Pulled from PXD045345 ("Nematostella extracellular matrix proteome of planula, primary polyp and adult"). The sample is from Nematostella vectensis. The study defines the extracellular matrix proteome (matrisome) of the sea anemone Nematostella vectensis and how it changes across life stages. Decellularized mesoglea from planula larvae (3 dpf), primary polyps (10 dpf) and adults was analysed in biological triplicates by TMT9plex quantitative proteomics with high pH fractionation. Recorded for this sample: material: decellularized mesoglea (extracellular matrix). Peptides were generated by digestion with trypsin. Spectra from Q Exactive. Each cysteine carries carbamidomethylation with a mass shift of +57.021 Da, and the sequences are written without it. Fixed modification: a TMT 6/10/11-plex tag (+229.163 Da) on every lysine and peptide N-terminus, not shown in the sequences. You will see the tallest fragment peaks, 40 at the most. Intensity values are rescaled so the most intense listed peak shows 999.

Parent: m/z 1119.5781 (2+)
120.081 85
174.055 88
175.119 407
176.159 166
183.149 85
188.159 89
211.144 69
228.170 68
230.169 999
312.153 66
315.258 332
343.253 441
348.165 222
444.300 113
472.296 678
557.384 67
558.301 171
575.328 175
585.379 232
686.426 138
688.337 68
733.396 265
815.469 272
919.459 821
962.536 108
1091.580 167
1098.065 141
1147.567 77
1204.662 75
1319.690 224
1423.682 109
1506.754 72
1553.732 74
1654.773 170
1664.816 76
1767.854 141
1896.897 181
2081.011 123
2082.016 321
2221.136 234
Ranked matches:
1. IELTEFELDGEGTPLW(+3.99)R (90%)
Mods: oxidation to kynurenine on W16
Chemical formula: C98[13C]4H157N22[15N]O33
Intensity explained: 75%
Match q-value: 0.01
From protein: C2 domain-containing protein (NEMVEDRAFT_v1g166469, A7S4W3)
Location: 112-128
Measured neutral mass: 2237.142 Da
Residues the ladder does not order: G10-E11, G12-T13, P14-W16
Labelled peaks: 230.169 [whole tag] | 919.459 [y8+] | 472.296 [b2+] | 343.253 [b1+] | 175.119 [y1+] | 315.258 [a1+] | 815.469 [b5+] | 733.396 [y6+] | 585.379 [b3+] | 1319.690 [b9+] | 348.165 [y2-NH3+] | 575.328 [y4+] | 558.301 [y4-NH3+] | 1091.580 [b7+] | 686.426 [b4+] | 444.300 [a2+] | 1423.682 [y12+] | 962.536 [b6+] | 183.149 [internal PL-CO] | 120.081 [imm. F] | 1147.567 [y10+] | 1204.662 [b8+] | 211.144 [internal PL] | 557.384 [a3+]